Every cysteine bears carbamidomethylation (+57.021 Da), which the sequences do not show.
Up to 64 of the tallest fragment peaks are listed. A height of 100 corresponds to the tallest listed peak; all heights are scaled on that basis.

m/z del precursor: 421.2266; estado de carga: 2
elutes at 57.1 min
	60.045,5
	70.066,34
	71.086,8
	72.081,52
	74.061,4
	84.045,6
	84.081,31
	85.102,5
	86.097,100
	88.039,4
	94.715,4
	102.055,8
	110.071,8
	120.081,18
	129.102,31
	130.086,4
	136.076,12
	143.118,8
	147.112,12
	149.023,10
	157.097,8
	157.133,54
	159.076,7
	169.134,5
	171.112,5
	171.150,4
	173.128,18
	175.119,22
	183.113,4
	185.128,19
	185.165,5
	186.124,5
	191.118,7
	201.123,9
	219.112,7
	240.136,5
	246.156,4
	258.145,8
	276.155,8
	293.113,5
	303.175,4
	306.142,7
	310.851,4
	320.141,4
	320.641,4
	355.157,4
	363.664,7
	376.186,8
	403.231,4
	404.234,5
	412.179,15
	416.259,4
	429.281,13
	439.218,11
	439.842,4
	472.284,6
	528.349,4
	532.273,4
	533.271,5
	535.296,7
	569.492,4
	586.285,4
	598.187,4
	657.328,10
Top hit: ALAFYEK (confidence 95%)
Calculated monoisotopic mass: 840.4382 Da; Explained intensity: 47%; Cleavages seen: 5 of 6; Neutral mass: 840.439 Da
Peak assignments:
	60.045,5 (?)
	70.066,34 (?)
	71.086,8 (?)
	72.081,52 (?)
	74.061,4 (?)
	84.045,6 (Imm-E-H2O)
	84.081,31 (Imm-K-NH3)
	85.102,5 (?)
	86.097,100 (Imm-L/I)
	88.039,4 (?)
	94.715,4 (?)
	102.055,8 (Imm-E)
	110.071,8 (?)
	120.081,18 (Imm-F)
	129.102,31 (y1-H2O+)
	130.086,4 (y1-NH3+)
	136.076,12 (Imm-Y)
	143.118,8 (?)
	147.112,12 (y1+)
	149.023,10 (?)
	157.097,8 (?)
	157.133,54 (a2+)
	159.076,7 (?)
	169.134,5 (?)
	171.112,5 (?)
	171.150,4 (?)
	173.128,18 (?)
	175.119,22 (?)
	183.113,4 (?)
	185.128,19 (b2+)
	185.165,5 (?)
	186.124,5 (?)
	191.118,7 (?)
	201.123,9 (?)
	219.112,7 (?)
	240.136,5 (?)
	246.156,4 (?)
	258.145,8 (y2-H2O+)
	276.155,8 (y2+)
	293.113,5 (?)
	303.175,4 (?)
	306.142,7 (?)
	310.851,4 (?)
	320.141,4 (?)
	320.641,4 (?)
	355.157,4 (?)
	363.664,7 (?)
	376.186,8 (?)
	403.231,4 (b4+)
	404.234,5 (?)
	412.179,15 (?)
	416.259,4 (?)
	429.281,13 (?)
	439.218,11 (y3+)
	439.842,4 (?)
	472.284,6 (?)
	528.349,4 (?)
	532.273,4 (?)
	533.271,5 (?)
	535.296,7 (?)
	569.492,4 (?)
	586.285,4 (y4+)
	598.187,4 (?)
	657.328,10 (y5+)

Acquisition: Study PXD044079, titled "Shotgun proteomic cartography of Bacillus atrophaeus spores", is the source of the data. The sample analysed here came from Bacillus atrophaeus ATCC 9372. Recorded for this sample: strain: ATCC 9372; material: spores; extract: SDS-PAGE single band, trypsin digest. The peptides come from proteins digested with trypsin. Analysis was carried out on Q Exactive HF.